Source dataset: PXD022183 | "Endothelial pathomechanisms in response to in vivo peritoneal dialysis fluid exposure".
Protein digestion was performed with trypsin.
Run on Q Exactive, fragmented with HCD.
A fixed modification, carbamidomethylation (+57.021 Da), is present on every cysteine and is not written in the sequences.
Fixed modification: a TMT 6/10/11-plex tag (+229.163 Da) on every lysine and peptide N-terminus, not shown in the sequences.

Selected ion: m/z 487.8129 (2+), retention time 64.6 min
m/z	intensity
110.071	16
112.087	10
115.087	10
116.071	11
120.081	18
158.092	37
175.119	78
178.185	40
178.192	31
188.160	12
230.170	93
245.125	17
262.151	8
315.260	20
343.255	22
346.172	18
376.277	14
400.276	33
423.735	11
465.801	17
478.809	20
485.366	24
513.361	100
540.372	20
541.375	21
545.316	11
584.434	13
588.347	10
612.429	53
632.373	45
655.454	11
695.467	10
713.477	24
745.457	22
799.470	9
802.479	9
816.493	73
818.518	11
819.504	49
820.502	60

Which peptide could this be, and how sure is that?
{"LGLVTSR": "98%"}

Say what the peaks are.
513.361: b3
230.170: tag ion
175.119: y1
612.429: b4
632.373: y6
158.092: y1-NH3
400.276: b2
485.366: a3
713.477: b5
343.255: b1
478.809: prec-H2O++
315.260: a1
346.172: y3-NH3
245.125: y2-NH3
584.434: a4
112.087: immonium R-NH3
695.467: b5-H2O
262.151: y2

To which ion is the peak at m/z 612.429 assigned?
Identity of m/z 612.429: b4 - the first 4 residues (LGLV), charge 1+.

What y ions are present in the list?
y1, y2 and y6.

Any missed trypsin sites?
Missed sites: 0.

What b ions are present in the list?
b1, b2, b3, b4 and b5.